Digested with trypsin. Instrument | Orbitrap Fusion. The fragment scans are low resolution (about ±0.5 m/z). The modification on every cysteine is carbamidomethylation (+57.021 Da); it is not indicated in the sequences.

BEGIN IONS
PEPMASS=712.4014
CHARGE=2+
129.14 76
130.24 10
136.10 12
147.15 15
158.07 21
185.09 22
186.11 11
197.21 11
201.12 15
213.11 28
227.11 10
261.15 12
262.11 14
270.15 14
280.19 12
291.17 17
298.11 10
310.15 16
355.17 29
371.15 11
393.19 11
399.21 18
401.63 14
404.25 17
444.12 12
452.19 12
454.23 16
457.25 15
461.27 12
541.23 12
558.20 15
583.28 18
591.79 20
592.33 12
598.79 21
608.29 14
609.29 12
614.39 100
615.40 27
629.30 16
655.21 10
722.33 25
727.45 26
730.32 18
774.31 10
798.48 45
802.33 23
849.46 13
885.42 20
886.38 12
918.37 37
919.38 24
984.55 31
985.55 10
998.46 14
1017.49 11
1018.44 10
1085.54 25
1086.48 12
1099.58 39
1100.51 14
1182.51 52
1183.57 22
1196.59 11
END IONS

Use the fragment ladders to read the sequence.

Given a precursor m/z of 712.4014 and a charge of 2+, the neutral mass equals 1422.788 Da.

y-ion series, C-terminus onward, starting at 19.018 (water plus a proton):
y1 147.15: +128.13 = K/Q
y2 261.15: +114.00 = N
y4 461.27: +200.12 = a gap consistent with A + E, or L/I + S, or T + V
y5 608.29: +147.02 = F
y6 722.33: +114.04 = N
y7 885.42: +163.09 = Y
y8 998.46: +113.04 = L/I
y9 1085.54: +87.08 = S
y10 1182.51: +96.97 = P
Step from the last y ion to MH+: 241.29 = a gap consistent with K/Q + L/I

That gives <gap 241.29>PSLYNF<gap 200.12>N(K/Q); these steps do not settle the rest. L is written for L/I.

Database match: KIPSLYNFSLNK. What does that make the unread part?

The gap of 241.29 is KI, calculated 241.179.
The gap of 200.12 is SL, calculated 200.116.
Whole peptide: calculated 1422.787 Da, measured 1422.788.

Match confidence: secure
Ion assignments: 129.14: y1-H2O, 1182.51: y10, 798.48: b7-H2O, 1085.54: y9, 722.33: y6, 1183.57: y10 isotope, 885.42: y7, 591.79: y10 2+, 147.15: y1, 608.29: y5, 998.46: y8, 886.38: y7 isotope, 444.12: y4-NH3, 261.15: y2, 461.27: y4, 1086.48: y9 isotope, 136.10: Y immonium